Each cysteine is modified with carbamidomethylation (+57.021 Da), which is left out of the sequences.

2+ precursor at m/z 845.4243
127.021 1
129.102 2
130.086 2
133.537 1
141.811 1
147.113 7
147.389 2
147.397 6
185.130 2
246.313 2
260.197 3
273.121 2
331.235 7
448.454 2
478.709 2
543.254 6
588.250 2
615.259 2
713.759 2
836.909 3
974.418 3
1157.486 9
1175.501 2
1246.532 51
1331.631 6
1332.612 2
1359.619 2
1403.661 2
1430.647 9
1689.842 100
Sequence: RAAEDSNTESNAIALK (confidence 0.90)
Modifications: none; Chemical formula: C68H116N22O28; Precursor error: +0.7 ppm; Bond coverage: 7 of 15; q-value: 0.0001; Source protein: Poly [ADP-ribose] polymerase (LOC113495048, A0A7E5VMM1); Residues: 106-121; Precursor neutral mass: 1688.834 Da; Order taken from the database: R1-D5, S6-E9, S10-N11
Peaks accounted for: 1689.842 = precursor, 1246.532 = b12, 1430.647 = b14, 1157.486 = b11-H2O, 147.113 = y1, 331.235 = y3, 543.254 = b5, 260.197 = y2, 974.418 = b9, 836.909 = precursor-NH3++, 1359.619 = b13, 273.121 = int. SNA, 478.709 = b9-H2O++, 1175.501 = b11, 615.259 = b12-NH3++, 130.086 = y1-NH3, 588.250 = b11++, 129.102 = y1-H2O, 185.130 = int. AI

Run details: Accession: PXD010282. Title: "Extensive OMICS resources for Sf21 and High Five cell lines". The study covers Spodoptera frugiperda and Trichoplusia ni. Experimental condition: strain: High Five; material: cells; extract: tryptic peptides, high pH reversed-phase prefractionated; method: MaxQuant Andromeda peak list, HCD FTMS. Peptides were produced with trypsin as the protease. The peak lists were processed by MaxQuant, which moves fragments of known charge to their 1+ m/z.